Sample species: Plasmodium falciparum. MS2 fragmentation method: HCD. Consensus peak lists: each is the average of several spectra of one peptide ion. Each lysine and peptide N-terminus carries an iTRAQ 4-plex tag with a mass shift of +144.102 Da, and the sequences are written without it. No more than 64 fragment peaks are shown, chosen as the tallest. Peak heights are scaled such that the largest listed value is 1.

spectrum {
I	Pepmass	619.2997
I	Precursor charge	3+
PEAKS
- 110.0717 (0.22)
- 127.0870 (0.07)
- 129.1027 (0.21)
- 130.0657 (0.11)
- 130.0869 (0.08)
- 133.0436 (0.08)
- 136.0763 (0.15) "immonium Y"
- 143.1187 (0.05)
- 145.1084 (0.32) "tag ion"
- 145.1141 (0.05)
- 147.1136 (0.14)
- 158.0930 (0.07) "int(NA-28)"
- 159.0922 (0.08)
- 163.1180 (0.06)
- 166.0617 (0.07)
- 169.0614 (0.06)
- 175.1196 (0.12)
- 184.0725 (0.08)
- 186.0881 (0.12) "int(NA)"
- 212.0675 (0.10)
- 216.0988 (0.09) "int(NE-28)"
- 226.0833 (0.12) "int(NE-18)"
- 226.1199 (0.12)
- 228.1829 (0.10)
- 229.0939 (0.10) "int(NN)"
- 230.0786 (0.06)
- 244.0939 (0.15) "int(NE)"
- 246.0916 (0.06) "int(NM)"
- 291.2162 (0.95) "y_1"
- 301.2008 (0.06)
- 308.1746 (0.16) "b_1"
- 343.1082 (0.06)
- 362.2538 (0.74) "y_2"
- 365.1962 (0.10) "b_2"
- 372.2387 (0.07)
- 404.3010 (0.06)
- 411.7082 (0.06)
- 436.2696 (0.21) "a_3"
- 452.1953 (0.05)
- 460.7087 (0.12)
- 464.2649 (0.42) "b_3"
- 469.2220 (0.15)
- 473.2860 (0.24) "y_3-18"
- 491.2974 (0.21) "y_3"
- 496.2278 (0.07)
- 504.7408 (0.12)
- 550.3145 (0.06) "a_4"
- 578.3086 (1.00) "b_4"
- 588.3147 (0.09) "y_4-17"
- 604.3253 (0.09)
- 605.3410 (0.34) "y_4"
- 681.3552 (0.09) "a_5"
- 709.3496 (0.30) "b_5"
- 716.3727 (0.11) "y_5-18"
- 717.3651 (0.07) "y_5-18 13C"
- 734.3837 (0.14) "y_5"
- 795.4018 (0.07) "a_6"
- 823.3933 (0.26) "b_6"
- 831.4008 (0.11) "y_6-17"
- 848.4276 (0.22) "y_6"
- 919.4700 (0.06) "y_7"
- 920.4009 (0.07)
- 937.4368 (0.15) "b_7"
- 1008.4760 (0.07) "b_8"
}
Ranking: {"YGVNMNNANENEAK": 0.99}
Mods: only the fixed ones | Formula: C71[13C]6H122N22[15N]2O27S | Intensity explained: 72% | Residues the ladder does not order: none